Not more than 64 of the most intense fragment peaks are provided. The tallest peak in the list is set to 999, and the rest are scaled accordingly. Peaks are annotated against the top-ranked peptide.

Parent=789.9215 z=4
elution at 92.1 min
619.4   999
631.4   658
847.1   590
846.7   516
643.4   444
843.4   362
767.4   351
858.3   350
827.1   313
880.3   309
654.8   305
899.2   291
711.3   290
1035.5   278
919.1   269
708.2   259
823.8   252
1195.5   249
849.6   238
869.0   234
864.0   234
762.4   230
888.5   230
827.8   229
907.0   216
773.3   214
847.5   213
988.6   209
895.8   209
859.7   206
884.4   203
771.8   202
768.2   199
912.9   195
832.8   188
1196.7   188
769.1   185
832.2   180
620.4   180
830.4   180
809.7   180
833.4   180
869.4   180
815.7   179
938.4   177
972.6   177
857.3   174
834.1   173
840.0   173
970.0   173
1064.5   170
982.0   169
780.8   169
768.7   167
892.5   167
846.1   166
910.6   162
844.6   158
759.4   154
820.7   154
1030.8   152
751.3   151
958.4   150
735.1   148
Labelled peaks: 619.4 y3; 631.4 y6++; 654.8 y12+++; 888.5 b4; 1035.5 b5; 1195.5 b6; 832.8 b10++; 620.4 y3 iso1; 1196.7 b6 iso1
Rank 1: [+304.2071]-C[+57.0215]YLFFC[+57.0215]PNEEAC[+57.0215]PLK[+304.2071]PAK[+304.2071]
Certainty: tentative, 55%

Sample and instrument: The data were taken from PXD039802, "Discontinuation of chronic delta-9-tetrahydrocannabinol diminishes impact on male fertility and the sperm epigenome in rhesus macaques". Species: Macaca mulatta. The digestion used trypsin. Acquisition instrument: Orbitrap Fusion. Low-resolution MS/MS; allow 0.5 m/z on fragment masses.